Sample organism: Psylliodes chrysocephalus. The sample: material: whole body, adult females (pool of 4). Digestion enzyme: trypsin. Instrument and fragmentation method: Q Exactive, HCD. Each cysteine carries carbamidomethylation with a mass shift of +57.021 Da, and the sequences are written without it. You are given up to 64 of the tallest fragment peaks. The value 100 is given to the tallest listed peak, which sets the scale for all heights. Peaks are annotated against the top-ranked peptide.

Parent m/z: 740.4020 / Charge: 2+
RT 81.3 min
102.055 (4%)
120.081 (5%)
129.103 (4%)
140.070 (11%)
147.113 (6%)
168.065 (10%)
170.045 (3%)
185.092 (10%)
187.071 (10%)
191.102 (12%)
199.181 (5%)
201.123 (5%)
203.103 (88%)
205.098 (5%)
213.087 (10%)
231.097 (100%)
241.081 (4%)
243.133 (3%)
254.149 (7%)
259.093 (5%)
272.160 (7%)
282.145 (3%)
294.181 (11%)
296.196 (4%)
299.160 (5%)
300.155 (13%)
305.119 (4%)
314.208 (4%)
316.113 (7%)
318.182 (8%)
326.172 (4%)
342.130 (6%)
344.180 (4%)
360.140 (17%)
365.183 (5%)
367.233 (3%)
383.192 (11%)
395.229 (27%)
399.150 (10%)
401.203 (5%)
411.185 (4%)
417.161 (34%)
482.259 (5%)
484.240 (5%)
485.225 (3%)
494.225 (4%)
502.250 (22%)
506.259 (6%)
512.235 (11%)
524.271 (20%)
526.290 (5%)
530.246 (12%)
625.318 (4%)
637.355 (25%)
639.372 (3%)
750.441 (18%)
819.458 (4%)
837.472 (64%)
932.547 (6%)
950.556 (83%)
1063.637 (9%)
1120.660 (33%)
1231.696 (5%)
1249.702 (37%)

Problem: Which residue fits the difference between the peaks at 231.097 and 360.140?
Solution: The interval measures 129.043 and matches glutamate (E), residue mass 129.043.

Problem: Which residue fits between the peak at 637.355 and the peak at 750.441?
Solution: Gap of 113.086 observed, consistent with residue mass 113.084 for leucine or isoleucine (L/I).

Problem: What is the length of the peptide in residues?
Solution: It has 13 residues.

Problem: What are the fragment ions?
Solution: imm. E = 102.055, imm. F = 120.081, y(1)-H2O = 129.103, y(1) = 147.113, int EG = 187.071, int LS = 201.123, a(2) = 203.103, b(2)-H2O = 213.087, b(2) = 231.097, int EE-H2O = 241.081, int LE = 243.133, int EE = 259.093, int EGI-H2O = 282.145, y(2) = 294.181, int ILS-H2O = 296.196, int EGI = 300.155, int ILS = 314.208, int EEG = 316.113, int LET-H2O = 326.172, b(3)-H2O = 342.130, int LET = 344.180, b(3) = 360.140, y(3) = 395.229, b(4)-H2O = 399.150, b(4) = 417.161, a(5) = 502.250, y(4)-H2O = 506.259, b(5)-H2O = 512.235, y(4) = 524.271, b(5) = 530.246, b(6)-H2O = 625.318, y(5) = 637.355, y(6) = 750.441, y(7)-H2O = 819.458, y(7) = 837.472, y(8)-H2O = 932.547, y(8) = 950.556, y(9) = 1063.637, y(10) = 1120.660, y(11)-H2O = 1231.696, y(11) = 1249.702

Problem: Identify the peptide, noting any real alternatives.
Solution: TEEGILSILETFK
Assignment confidence: 99%

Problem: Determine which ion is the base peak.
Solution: That peak, m/z 231.097, is b(2): the first 2 residues (TE), charge 1+.

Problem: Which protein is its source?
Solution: Uncharacterized protein (PSYICH_LOCUS14928, A0A9P0GMS7), residues 425 to 437.

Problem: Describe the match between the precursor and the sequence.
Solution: We calculate m/z 740.4007, so the error is +1.8 ppm.

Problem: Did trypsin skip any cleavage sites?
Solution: Zero missed sites.